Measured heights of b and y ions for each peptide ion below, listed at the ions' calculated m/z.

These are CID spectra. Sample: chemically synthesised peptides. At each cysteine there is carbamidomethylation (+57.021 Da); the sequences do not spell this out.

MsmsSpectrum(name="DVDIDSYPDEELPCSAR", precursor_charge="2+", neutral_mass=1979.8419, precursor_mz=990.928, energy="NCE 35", productMz=[330.130, 333.188, 443.214, 481.224, 493.219, 538.737, 558.241, 587.264, 590.271, 645.273, 668.796, 703.356, 712.312, 769.825, 808.336, 826.367, 832.398, 905.389, 933.415, 961.441, 1020.416, 1076.468, 1149.458, 1173.521, 1278.501, 1336.584, 1391.585, 1423.616, 1488.638, 1538.643, 1648.668, 1651.727, 1735.700, 1766.754, 1806.737], intensity=[3, 1, 3, 1, 1, 1, 3, 1, 58, 4, 1, 15, 1, 1, 25, 2, 6, 1, 1, 3, 1, 2, 2, 100, 7, 9, 25, 7, 1, 8, 1, 1, 1, 1, 1], label=["b3", "y3", "b4", "y8 2+", "y4", "y9 2+", "b5", "y10 2+", "y5", "b6", "y11 2+", "y6", "y12 2+", "y13 2+", "b7", "y14 2+", "y7", "b8", "y16 2+", "y8", "b9", "y9", "b10", "y10", "b11", "y11", "b12", "y12", "b13", "y13", "b14", "y14", "b15", "y15", "b16"])

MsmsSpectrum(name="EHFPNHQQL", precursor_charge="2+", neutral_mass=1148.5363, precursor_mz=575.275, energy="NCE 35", productMz=[256.119, 260.160, 267.109, 313.140, 388.219, 414.177, 442.225, 445.699, 509.728, 510.754, 511.230, 525.278, 625.273, 639.321, 736.374, 762.332, 883.442, 890.390, 1018.449, 1020.501], intensity=[1, 4, 29, 1, 4, 55, 3, 9, 56, 13, 13, 8, 2, 4, 100, 9, 60, 11, 1, 2], label=["b4 2+", "y2", "b2", "b5 2+", "y3", "b3", "y7 2+", "b7 2+", "b8 2+", "y8 2+", "b4", "y4", "b5", "y5", "y6", "b6", "y7", "b7", "b8", "y8"])

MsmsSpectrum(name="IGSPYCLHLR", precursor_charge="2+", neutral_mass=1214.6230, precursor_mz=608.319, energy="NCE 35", productMz=[171.113, 175.119, 258.145, 288.203, 349.692, 355.198, 425.262, 431.224, 464.721, 479.750, 518.261, 521.263, 523.266, 538.346, 551.777, 678.292, 698.377, 791.376, 861.440, 928.435, 958.493, 1041.519, 1045.525, 1102.546], intensity=[1, 1, 2, 4, 1, 1, 9, 4, 1, 100, 1, 1, 44, 6, 17, 1, 15, 2, 6, 4, 15, 4, 2, 2], label=["b2", "y1", "b3", "y2", "y5 2+", "b4", "y3", "y6 2+", "b8 2+", "y7 2+", "b5", "b9 2+", "y8 2+", "y4", "y9 2+", "b6", "y5", "b7", "y6", "b8", "y7", "b9", "y8", "y9"])

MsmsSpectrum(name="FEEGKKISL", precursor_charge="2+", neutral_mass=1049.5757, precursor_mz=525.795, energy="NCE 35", productMz=[219.134, 277.118, 296.142, 323.218, 332.218, 360.190, 387.740, 406.161, 416.732, 452.261, 460.248, 460.313, 463.182, 588.408, 591.277, 645.429, 719.372, 774.472, 832.456, 903.515, 919.488], intensity=[30, 75, 1, 2, 3, 2, 44, 15, 11, 33, 70, 70, 4, 9, 6, 59, 14, 100, 48, 7, 4], label=["y2", "b2", "b5 2+", "y6 2+", "y3", "b6 2+", "y7 2+", "b3", "b7 2+", "y8 2+", "b8 2+", "y4", "b4", "y5", "b5", "y6", "b6", "y7", "b7", "y8", "b8"])